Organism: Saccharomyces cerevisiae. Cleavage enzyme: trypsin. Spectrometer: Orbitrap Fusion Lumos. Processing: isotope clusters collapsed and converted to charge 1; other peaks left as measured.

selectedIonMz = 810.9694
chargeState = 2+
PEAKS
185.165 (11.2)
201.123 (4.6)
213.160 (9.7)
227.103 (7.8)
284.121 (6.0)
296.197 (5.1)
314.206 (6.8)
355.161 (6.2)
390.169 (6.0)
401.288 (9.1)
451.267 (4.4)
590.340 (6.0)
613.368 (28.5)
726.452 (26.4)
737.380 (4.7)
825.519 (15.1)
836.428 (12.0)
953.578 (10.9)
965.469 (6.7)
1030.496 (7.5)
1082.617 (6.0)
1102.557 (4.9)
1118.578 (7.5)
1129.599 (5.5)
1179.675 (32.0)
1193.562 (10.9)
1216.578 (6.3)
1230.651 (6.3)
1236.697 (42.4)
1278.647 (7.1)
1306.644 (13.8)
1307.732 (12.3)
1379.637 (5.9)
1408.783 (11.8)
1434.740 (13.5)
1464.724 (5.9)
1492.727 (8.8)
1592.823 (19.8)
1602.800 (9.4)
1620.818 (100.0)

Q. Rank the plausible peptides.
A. LVTAGPEQVLPDLIR
Match probability: 0.99

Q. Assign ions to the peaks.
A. 401.29: y3 +LIR, 613.37: y5 +PD, 726.45: y6 +L, 825.52: y7 +V, 953.58: y8 +Q, 1082.62: y9 +E, 1179.68: y10 +P, 590.34: y10++, 1236.70: y11 +G, 1307.73: y12 +A, 1408.78: y13 +T, 213.16: b2 +LV, 314.21: b3 +T, 296.20: b3-H2O, 185.17: a2, 201.12: VT internal, 227.10: PE internal, 355.16: PEQ internal